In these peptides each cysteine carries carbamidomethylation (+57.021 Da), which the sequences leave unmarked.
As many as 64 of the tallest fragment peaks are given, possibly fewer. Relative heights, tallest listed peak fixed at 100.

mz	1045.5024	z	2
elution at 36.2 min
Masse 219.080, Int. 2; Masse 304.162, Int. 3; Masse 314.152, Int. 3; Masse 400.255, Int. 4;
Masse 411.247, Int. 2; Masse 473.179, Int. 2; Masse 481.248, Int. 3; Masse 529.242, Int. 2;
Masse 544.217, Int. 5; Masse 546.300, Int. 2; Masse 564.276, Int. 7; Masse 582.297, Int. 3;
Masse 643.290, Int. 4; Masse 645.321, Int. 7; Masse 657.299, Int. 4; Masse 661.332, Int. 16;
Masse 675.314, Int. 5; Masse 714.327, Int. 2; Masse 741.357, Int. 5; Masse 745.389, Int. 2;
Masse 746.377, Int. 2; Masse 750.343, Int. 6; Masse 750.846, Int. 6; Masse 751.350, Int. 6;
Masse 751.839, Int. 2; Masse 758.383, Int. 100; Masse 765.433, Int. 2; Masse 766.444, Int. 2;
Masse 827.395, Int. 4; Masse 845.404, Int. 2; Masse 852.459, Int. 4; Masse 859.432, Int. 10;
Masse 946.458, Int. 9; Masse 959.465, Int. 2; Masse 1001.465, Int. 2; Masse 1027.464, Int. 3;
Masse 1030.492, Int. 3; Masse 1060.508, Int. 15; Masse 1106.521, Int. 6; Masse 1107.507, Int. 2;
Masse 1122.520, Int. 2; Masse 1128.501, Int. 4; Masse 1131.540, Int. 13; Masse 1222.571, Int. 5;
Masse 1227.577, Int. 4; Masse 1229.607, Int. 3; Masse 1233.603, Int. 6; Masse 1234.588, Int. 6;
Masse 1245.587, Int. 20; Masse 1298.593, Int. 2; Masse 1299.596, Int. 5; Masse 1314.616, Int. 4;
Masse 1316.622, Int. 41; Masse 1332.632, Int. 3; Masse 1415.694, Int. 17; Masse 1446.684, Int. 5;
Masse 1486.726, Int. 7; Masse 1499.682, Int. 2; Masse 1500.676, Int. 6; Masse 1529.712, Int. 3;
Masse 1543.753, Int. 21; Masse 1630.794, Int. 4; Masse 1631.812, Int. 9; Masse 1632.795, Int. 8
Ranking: {"LSMSQGAVANANSTPPPYER": "very high"}
Modifications: none; Elemental formula: C88H140N26O31S; Precursor error: +0.2 ppm; Bond coverage: 13 of 19; Protein match: RNA-binding protein 14 (RBM14, Q96PK6); Taxon: Homo sapiens; Measured neutral mass: 2088.990 Da
Identified fragments: 219.080: int. SM; 304.162: y2; 314.152: b3-H2O; 529.242: b5-H2O; 564.276: y4; 657.299: b7-H2O; 661.332: y5; 675.314: b7; 741.357: y6-NH3; 758.383: y6; 859.432: y7; 946.458: y8; 959.465: b10; 1030.492: b11; 1060.508: y9; 1131.540: y10; 1227.577: y11-H2O; 1245.587: y11; 1299.596: y12-NH3; 1314.616: b14-H2O; 1316.622: y12; 1332.632: b14; 1415.694: y13; 1486.726: y14; 1543.753: y15

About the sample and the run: Sample origin: Homo sapiens. Sample conditions: run type: fraction series; material: cell lysate tryptic digest; method: 2D SCX-RP UHPLC-MS/MS, short gradients; fraction: SCX 10 mM salt step. Fragment ions were generated by HCD.